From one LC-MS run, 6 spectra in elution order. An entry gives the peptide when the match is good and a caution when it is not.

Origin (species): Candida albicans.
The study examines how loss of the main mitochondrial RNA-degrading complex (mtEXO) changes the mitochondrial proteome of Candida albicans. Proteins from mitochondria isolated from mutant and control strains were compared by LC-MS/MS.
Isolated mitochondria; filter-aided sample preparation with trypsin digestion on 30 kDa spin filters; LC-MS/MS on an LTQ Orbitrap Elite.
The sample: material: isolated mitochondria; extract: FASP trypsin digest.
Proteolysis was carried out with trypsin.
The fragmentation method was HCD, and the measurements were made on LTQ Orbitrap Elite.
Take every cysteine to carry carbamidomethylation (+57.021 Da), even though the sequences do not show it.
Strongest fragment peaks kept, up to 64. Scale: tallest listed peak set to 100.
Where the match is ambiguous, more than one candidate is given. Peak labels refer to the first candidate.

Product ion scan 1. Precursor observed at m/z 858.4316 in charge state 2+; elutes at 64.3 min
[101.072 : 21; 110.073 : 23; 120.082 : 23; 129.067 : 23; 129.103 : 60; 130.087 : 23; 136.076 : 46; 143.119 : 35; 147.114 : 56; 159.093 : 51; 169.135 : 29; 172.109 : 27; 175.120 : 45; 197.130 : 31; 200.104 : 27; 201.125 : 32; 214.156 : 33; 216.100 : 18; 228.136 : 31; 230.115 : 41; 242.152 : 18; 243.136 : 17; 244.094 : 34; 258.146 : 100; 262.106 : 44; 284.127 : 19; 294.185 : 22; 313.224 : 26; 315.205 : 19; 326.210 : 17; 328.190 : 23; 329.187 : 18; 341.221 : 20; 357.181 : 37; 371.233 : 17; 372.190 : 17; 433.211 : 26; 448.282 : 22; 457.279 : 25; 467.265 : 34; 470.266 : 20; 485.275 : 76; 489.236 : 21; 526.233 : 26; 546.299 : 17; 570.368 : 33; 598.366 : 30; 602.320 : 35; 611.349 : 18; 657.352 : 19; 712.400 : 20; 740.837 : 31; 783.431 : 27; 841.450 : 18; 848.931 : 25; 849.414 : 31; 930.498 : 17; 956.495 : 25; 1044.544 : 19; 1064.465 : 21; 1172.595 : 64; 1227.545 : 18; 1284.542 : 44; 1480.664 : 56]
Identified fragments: a1 101.072; imm F 120.082; y1-H2O 129.103; y1-NH3 130.087; imm Y 136.076; y1 147.114; a2 172.109; b2 200.104; b3-NH3 284.127; y4 448.282; b5-NH3 526.233; y5 611.349; y6 712.400; y7 783.431; precursor-H2O(2+) 848.931; precursor-NH3(2+) 849.414; y8 930.498; y9 1044.544; y11 1172.595
Best candidate: QATNQGANFATYSTIK at M+1 - near certain, 98%
Modified residues: none; Formula: C74H115N21O26; Intensity explained: 29%; Bond coverage: 9 of 15; Protein: Mitochondrial thiamine pyrophosphate carrier 1 (SFC1, A0A1D8PNY6); Order taken from the database: Q1-A2, T3-Q5, G6-A7, S13-I15

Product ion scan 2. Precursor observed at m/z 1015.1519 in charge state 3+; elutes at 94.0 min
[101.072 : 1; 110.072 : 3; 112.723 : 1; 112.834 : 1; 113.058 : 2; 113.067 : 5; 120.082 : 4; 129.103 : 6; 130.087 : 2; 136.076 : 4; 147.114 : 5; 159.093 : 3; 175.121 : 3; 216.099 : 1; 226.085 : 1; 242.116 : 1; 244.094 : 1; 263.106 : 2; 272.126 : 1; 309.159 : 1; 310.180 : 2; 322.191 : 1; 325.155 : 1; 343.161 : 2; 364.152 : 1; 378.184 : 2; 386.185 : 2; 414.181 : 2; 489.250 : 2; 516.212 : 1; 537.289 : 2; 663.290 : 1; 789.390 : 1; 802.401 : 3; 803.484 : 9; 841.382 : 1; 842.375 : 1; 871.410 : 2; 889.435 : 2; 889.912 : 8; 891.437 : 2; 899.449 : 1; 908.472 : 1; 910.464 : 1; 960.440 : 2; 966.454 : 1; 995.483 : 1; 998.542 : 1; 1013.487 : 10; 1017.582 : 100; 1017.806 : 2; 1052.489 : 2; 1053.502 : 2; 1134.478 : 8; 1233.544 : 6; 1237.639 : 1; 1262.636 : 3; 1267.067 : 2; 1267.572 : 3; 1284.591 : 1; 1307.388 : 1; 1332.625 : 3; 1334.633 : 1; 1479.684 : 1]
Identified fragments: imm H 110.072; imm F 120.082; y1-H2O 129.103; y1-NH3 130.087; imm Y 136.076; y1 147.114; b3-H2O 242.116; y2 310.180; b4-H2O 343.161; y14(2+) 841.382; b9 889.435; y15(2+) 889.912; y8 960.440; b10 1052.489; b12 1262.636
Best candidate: TGTTIGDKDYPIPPNHEMIFTTDDAYK at M+3 - very likely, 85% / TGTTIGDKDYPIPPN[Deamidated]HEMIFTTDDAYK at M+2 - long shot, 5%
The extra dalton could be deamidation or an isotope peak.
Modified residues: none; Formula: C135H202N32O46S; Intensity explained: 17%; Bond coverage: 7 of 26; Protein: Pyruvate kinase (CDC19, P46614); Order taken from the database: T1-D9, P11-I12, P14-I19, F20-A25

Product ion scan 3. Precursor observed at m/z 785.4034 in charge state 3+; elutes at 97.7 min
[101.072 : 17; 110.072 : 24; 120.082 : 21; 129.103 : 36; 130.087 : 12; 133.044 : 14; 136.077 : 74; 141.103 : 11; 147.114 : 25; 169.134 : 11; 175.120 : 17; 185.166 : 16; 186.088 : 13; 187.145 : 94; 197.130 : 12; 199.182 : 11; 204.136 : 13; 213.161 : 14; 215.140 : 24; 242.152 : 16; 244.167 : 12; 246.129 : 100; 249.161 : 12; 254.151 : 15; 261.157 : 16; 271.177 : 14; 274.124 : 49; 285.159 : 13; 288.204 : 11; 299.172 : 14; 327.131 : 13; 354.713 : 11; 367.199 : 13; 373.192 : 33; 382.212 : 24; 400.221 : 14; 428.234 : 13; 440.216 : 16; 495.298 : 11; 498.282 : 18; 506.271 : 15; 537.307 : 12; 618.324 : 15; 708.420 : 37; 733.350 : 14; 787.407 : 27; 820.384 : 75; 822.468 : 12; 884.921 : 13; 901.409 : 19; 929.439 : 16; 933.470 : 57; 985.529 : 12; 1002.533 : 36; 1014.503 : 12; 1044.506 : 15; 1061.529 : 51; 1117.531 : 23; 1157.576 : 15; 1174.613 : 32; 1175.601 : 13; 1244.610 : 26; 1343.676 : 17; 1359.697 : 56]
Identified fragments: imm Q 101.072; imm H 110.072; y1-H2O 129.103; y1-NH3 130.087; a1 133.044; imm Y 136.077; y1 147.114; y2 204.136; a2 246.129; int VGP 254.151; b2 274.124; y3 367.199; b3 373.192; y16(2+) 884.921; y9 1002.533
Best candidate: CIVIVGPCSIHDPPQALEYGK at M+1 - very likely, 90%
Modified residues: only the fixed ones; Formula: C104H165N27O31S2; Intensity explained: 31%; Bond coverage: 7 of 20; Protein: Phospho-2-dehydro-3-deoxyheptonate aldolase, tyrosine-inhibited (ARO4, P79023); Order taken from the database: C1-I2, I4-V5, G6-D12, P13-E18

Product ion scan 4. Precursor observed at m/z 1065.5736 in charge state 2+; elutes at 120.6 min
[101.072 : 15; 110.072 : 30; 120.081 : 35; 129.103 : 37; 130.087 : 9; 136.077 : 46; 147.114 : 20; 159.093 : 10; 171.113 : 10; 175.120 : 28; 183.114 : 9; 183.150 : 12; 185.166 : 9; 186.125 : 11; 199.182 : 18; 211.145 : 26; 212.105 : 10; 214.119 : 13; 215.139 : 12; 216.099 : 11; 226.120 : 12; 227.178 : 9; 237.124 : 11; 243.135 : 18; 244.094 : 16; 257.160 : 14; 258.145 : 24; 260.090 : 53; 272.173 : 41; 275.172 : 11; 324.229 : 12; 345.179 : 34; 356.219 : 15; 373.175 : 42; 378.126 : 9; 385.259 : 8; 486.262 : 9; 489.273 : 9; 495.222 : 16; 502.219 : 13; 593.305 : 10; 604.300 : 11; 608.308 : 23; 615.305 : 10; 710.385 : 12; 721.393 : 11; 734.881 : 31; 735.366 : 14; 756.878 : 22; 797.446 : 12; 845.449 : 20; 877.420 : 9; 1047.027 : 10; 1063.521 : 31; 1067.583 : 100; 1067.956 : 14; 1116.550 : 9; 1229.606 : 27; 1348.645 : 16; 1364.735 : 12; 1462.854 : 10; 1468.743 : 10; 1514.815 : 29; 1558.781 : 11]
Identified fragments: imm Q 101.072; y1-H2O 129.103; y1-NH3 130.087; imm Y 136.077; y1 147.114; imm W 159.093; y2-H2O 257.160; y2-NH3 258.145; b3 260.090; y2 275.172; int PLL 324.229; a4 345.179; int IIE 356.219; b4 373.175; b5 486.262; y4 489.273; b6 615.305; y8 1063.521; y12 1514.815
Best candidate: SGDIIEPLLKPQWYVDQK at M+1 - likely, 80% / other - long shot, 20%

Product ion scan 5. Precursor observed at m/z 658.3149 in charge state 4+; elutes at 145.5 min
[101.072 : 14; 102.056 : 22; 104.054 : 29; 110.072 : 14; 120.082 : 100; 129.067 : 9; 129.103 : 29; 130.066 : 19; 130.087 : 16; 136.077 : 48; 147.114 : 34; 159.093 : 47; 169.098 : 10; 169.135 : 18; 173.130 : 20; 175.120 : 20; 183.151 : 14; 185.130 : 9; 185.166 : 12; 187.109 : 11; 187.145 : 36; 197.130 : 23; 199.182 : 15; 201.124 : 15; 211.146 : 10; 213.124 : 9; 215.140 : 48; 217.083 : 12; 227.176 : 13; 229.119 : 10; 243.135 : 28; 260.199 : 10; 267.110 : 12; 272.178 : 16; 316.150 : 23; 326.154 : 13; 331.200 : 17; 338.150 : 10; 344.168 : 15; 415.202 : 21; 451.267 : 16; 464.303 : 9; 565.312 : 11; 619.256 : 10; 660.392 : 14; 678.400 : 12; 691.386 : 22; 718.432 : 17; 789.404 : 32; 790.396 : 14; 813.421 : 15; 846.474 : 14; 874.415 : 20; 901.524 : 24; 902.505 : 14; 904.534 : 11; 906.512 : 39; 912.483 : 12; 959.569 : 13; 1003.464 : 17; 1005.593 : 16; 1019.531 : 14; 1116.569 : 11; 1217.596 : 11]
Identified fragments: imm E 102.056; imm M 104.054; imm H 110.072; imm F 120.082; imm Y 136.077; y1 175.120; b2 217.083; int PAGFMD 619.256; y7 874.415; y8 1003.464; y10 1217.596
Best candidate: TDTTYPAGFMDVITLEATNEHFR at M+1 - toss-up, 60% / other - toss-up, 40%

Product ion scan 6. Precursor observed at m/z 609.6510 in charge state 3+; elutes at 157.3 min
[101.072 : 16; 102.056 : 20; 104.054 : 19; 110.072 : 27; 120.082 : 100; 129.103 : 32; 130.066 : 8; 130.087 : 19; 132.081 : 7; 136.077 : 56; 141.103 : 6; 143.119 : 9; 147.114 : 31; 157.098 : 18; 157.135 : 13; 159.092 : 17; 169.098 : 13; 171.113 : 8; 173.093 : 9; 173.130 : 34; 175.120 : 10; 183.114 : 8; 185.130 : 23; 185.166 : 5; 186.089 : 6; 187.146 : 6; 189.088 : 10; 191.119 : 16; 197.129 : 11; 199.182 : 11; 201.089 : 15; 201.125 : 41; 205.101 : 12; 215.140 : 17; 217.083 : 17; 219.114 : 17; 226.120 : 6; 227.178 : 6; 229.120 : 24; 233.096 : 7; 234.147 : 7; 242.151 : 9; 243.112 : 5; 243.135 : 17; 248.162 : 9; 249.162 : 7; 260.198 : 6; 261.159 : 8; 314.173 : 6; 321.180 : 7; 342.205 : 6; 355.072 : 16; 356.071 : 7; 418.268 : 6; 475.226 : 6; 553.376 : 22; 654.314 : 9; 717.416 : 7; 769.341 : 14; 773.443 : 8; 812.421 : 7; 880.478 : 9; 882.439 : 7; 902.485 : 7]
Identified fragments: imm Q 101.072; imm E 102.056; imm M 104.054; imm F 120.082; y1-H2O 129.103; y1-NH3 130.087; y1 147.114; a2 205.101; b2 233.096; y2 234.147; y3 321.180; b4 475.226; y6 654.314; y7 769.341
Best candidate: TMLELLNQLDGFESSK at M+2 - very likely, 85% / other - long shot, 15%
Modified residues: none; Formula: C79H129N19O28S; Intensity explained: 32%; Bond coverage: 7 of 15; Protein: 26S proteasome regulatory subunit 8 homolog (RPT6, A0A1D8PI93); Order taken from the database: T1-M2, L3-E4, L5-L9, G11-E13